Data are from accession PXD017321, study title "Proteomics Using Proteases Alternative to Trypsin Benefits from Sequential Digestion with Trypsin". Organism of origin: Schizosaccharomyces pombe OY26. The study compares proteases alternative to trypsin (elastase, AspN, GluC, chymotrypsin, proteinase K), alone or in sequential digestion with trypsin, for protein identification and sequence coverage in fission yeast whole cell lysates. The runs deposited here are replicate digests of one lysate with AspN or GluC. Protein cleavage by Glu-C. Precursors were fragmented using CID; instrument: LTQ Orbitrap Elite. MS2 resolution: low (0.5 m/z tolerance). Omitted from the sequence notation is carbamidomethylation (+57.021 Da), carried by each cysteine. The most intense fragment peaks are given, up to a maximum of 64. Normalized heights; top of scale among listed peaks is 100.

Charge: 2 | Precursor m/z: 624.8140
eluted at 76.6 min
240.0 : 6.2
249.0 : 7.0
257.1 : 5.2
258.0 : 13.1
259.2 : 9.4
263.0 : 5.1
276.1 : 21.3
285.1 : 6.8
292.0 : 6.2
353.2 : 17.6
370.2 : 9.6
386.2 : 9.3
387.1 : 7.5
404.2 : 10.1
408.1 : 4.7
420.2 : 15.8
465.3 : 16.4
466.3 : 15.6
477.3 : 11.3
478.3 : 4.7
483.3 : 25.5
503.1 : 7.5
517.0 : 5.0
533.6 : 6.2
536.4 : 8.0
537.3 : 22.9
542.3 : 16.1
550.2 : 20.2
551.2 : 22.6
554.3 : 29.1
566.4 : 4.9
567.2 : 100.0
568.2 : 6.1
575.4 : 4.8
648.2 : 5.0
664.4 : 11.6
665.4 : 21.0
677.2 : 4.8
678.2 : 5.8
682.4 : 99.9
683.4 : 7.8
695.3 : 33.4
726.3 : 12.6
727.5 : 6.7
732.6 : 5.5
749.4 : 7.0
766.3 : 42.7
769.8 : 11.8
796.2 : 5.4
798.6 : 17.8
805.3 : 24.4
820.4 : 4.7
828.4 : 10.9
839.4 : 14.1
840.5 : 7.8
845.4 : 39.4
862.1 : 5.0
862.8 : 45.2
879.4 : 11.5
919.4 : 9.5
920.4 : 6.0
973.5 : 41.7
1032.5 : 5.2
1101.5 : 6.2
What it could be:
* QQLLAQYQQE (99%)
Elemental formula: C54H85N15O19
Precursor error: -0.9 ppm
Cleavages seen: 8 of 9
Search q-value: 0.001
Source protein: GTP-binding nuclear protein spi1 (spi1, P28748)
Organism: Schizosaccharomyces pombe
Termini: one end was not made by the enzyme
Order not shown by the fragments: none
Peak labels:
567.2,y4+
682.4,b6+
766.3,y6+
973.5,b8+
845.4,b7+
695.3,y5+
554.3,b5+
483.3,b4+
537.3,b5-NH3+
276.1,y2+
665.4,b6-NH3+
550.2,y4-NH3+
353.2,b3-NH3+
465.3,b4-H2O+
258.0,y2-H2O+
664.4,b6-H2O+
879.4,y7+
828.4,b7-NH3+
404.2,y3+
370.2,b3+
386.2,y3-H2O+
536.4,b5-H2O+
683.4,b6+ isotope
749.4,y6-NH3+
1101.5,b9+
240.0,b2-NH3+
568.2,y4+ isotope
678.2,y5-NH3+
257.1,b2+
677.2,y5-H2O+